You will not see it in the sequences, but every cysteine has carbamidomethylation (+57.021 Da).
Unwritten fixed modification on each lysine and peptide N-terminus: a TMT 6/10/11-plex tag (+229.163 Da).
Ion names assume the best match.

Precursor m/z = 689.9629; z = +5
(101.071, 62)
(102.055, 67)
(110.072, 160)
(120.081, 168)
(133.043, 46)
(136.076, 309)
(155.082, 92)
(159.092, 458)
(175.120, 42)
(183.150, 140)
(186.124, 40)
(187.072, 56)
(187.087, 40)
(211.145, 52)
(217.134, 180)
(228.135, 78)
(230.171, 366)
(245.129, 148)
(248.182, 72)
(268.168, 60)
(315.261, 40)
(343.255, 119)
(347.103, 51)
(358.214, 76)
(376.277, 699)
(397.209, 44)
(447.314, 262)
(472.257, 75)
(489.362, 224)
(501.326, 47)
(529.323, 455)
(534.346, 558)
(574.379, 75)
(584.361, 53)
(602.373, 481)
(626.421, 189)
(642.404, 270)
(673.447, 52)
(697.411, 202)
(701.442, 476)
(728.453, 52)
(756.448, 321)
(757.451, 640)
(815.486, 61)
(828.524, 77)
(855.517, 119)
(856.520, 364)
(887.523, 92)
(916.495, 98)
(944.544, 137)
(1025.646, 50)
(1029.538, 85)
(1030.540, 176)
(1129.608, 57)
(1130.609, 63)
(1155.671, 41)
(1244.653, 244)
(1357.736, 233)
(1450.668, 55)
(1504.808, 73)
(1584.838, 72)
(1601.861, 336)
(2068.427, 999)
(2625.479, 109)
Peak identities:
376.277,y1
447.314,y2
534.346,y3
697.411,y4
343.255,b1
602.373,b4
701.442,b5
887.523,b6
944.544,b7
584.361,b4-H2O
315.261,a1
574.379,a4
673.447,a5
268.168,int. GPL
347.103,int. GEC
397.209,int. PLGE
101.071,imm(Q)
102.055,imm(E)
110.072,imm(H)
133.043,imm(C(cam))
136.076,imm(Y)
159.092,imm(W)
230.171,cleaved tag
Sequences that fit: {"ITSAVWGPLGECIIAGHESGELNQYSAK": "good"}
PTMs: only the fixed ones
Elemental formula: C147[13C]8H243N37[15N]2O47S
Theoretical neutral mass: 3444.7753 Da
Mass error: +0.8 ppm
Taxon: Homo sapiens
Observed mass: 3444.778 Da
Residues the ladder does not order: T2-A4, P8-Q24

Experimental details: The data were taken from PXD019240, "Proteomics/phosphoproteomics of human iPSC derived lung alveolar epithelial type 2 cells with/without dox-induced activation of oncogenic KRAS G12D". organism=Homo sapiens. Conditions of this sample: strain: iPSC line with NKX2-1 GFP and SFTPC tdTomato reporters; material: iPSC-derived alveolar epithelial type 2 cells; genotype: doxycycline-inducible KRAS G12D in AAVS1; extract: whole proteome; tmt mix: doxycycline vs vehicle. Digestion of the proteins employed trypsin. Acquired on Q Exactive HF-X. The software merged each recognised isotope cluster into one peak at charge 1.